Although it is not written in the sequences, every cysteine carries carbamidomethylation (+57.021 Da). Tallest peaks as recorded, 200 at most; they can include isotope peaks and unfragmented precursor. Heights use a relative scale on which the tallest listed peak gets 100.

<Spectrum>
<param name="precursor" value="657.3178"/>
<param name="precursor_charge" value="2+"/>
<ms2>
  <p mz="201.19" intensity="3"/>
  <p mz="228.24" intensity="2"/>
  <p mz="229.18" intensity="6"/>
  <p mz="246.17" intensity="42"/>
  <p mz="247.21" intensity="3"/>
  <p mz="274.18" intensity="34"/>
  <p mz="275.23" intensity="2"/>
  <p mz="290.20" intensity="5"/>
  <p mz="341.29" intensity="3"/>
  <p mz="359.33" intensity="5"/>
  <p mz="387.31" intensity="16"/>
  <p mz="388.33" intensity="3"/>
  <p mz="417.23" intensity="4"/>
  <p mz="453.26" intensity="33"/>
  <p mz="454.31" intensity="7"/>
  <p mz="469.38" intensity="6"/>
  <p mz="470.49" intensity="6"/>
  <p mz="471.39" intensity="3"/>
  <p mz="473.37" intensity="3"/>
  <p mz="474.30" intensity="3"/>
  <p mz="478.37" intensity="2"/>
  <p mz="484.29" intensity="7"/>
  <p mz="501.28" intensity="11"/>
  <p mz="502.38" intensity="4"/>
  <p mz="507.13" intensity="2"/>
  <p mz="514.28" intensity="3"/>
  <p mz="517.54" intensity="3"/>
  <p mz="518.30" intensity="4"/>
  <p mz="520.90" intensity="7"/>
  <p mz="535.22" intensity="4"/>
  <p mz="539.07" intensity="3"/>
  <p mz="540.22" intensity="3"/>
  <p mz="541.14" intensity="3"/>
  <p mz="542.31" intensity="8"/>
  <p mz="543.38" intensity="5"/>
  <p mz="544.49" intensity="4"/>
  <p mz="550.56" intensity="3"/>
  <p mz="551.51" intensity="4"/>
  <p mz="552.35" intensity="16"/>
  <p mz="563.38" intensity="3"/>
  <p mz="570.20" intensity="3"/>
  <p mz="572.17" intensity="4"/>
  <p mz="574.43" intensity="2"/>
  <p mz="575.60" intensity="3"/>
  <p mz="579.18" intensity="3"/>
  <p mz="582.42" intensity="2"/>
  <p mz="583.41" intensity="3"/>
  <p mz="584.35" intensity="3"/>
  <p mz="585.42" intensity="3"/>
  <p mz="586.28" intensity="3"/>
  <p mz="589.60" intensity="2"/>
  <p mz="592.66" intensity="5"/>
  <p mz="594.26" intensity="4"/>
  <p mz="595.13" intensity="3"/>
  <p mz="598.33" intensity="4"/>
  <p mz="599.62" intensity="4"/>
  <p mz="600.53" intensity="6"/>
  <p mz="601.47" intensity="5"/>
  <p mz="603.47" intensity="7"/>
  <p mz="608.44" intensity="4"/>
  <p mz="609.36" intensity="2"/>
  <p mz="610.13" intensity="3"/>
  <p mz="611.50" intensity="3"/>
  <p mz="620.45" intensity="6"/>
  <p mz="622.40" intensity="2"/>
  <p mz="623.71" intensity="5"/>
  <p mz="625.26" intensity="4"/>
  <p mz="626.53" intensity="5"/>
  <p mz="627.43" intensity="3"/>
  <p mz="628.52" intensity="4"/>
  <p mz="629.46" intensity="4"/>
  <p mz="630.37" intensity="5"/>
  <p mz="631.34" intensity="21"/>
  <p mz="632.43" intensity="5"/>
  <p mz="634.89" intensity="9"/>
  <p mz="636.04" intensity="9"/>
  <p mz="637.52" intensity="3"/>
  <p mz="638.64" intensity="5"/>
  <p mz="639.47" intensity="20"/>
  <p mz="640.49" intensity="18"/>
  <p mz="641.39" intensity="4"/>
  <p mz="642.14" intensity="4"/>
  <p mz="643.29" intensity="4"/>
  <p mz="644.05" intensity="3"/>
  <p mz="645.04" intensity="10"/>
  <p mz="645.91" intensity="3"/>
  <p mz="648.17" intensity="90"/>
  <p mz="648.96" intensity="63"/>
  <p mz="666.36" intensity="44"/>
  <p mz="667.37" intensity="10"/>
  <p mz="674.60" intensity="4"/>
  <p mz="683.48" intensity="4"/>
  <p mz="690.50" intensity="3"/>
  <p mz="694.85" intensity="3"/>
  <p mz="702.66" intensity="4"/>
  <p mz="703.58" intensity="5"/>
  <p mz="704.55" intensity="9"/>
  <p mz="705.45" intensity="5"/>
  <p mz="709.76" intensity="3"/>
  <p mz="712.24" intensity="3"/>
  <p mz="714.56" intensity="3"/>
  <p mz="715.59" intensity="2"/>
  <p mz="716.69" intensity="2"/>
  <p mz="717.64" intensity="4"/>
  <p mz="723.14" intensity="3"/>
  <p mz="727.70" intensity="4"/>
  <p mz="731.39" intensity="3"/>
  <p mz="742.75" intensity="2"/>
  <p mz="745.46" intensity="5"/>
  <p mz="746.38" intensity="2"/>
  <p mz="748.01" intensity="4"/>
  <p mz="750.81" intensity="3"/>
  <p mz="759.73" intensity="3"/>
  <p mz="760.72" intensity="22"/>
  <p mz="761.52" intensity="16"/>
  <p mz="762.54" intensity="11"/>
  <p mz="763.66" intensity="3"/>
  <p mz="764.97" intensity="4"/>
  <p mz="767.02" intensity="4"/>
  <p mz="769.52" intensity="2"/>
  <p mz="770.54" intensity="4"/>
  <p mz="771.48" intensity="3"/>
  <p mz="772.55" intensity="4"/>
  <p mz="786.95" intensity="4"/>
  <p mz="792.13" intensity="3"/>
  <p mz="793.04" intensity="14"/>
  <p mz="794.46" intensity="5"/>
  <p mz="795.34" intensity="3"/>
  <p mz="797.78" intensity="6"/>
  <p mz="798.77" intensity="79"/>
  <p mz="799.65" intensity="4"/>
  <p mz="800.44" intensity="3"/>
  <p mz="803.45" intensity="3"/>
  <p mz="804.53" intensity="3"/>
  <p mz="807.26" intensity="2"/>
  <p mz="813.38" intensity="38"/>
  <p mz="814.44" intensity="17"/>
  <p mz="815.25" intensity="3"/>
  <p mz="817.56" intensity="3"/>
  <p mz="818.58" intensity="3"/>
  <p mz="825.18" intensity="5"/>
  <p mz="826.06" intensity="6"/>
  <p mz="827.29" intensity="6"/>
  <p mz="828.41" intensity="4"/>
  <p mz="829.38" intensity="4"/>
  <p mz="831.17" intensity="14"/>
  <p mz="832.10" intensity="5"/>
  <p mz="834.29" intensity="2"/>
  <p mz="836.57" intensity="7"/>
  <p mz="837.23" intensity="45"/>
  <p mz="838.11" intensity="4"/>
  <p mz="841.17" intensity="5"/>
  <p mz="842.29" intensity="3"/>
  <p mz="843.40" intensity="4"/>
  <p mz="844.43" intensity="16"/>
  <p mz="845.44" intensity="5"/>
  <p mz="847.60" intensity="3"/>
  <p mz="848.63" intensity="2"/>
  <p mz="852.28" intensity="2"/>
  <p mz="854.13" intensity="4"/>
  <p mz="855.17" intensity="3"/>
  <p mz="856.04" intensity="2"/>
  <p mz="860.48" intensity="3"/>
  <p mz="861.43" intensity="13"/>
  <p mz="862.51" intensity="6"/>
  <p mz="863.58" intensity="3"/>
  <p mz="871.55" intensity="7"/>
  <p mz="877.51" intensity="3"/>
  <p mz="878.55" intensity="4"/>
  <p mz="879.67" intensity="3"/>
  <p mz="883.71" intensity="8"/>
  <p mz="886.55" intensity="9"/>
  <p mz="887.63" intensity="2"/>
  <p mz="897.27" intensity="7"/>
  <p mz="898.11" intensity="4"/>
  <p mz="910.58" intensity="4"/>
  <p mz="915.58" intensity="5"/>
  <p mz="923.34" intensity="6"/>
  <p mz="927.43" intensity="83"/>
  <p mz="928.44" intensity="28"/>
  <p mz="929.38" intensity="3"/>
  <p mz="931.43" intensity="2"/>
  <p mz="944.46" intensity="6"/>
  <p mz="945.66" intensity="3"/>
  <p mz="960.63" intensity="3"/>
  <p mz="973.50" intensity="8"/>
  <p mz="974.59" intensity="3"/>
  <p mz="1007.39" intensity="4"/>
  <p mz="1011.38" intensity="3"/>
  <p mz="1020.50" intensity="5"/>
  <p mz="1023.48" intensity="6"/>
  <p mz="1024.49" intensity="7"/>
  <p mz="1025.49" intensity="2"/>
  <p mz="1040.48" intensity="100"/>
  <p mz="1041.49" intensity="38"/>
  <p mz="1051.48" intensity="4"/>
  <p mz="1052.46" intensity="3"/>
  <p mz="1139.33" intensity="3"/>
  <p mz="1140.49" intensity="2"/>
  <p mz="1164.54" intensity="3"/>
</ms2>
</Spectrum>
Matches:
1) CIINFNVYDR (99%)
Chemical formula: C58H88N16O17S | Intensity explained: 43% | Backbone bonds with an ion: 7 of 9 | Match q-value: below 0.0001 | Neutral mass: 1312.621 Da | Residues whose order the peaks leave open: C1-I2, D9-R10
Peak identities:
y8	1040.48
prec-H2O++	648.17
y7	927.43
y5	666.36
a2	246.17
y8 isotope	1041.49
y6	813.38
b2	274.18
y3	453.26
y7 isotope	928.44
b5-NH3	631.34
y6 isotope	814.44
b3	387.31
b7-NH3	844.43
y4	552.35
b7	861.43
b4	501.28
y5 isotope	667.37
y3 isotope	454.31
b8	1024.49
b4-NH3	484.29
b7 isotope	862.51
b5-H2O	630.37
b7-NH3 isotope	845.44
b5-NH3 isotope	632.43
y2	290.20
b7-H2O	843.40
b4 isotope	502.38
b3 isotope	388.33
b8 isotope	1025.49

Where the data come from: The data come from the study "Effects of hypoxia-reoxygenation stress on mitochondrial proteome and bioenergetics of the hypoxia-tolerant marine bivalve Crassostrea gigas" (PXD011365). Sample: Magallana gigas. Experimental condition: material: gill mitochondria; extract: phosphoprotein-enriched mitochondrial proteins. Enzyme: trypsin. Expect fragment mass errors of up to 0.5 m/z.